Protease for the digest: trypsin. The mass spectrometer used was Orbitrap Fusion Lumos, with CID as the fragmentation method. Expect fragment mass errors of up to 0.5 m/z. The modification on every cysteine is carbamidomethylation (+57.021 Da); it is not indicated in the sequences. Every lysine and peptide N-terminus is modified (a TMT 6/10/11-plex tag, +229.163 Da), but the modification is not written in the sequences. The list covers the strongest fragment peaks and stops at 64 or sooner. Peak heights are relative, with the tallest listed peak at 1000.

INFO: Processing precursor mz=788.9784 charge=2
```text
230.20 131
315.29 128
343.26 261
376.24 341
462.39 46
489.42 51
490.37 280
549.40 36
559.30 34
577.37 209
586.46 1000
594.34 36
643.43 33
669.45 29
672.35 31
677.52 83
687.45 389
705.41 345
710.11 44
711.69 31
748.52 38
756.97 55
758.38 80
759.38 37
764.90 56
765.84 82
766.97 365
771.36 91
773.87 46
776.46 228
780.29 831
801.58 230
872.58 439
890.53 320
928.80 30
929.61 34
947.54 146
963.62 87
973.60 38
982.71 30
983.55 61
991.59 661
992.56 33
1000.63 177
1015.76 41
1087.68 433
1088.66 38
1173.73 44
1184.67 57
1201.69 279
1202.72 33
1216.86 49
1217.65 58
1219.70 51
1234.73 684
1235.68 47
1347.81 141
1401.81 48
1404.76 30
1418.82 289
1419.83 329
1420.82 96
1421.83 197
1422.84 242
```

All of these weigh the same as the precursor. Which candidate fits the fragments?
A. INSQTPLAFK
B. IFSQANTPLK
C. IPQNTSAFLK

B
b and y ions with a match: 8 for A, 17 for B and 6 for C.

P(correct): 99%
Fragment annotation: a1 (315.29), b1 (343.26), y1 (376.24), a2 (462.39), y2 (489.42), b2 (490.37), a3 (549.40), b3-H2O (559.30), b3 (577.37), y3 (586.46), y4-H2O (669.45), a4 (677.52), y4 (687.45), b4 (705.41), a5 (748.52), b5-H2O (758.38), b5 (776.46), prec-H2O²⁺ (780.29), y5 (801.58), y6 (872.58), b6 (890.53), a7 (963.62), b7-H2O (973.60), y7-H2O (982.71), y7-NH3 (983.55), b7 (991.59), b7+i (992.56), y7 (1000.63), y8 (1087.68), b8 (1088.66), a9 (1173.73), b9-NH3 (1184.67), b9 (1201.69), b9+i (1202.72), y9-H2O (1216.86), y9-NH3 (1217.65), y9 (1234.73), y9+i (1235.68)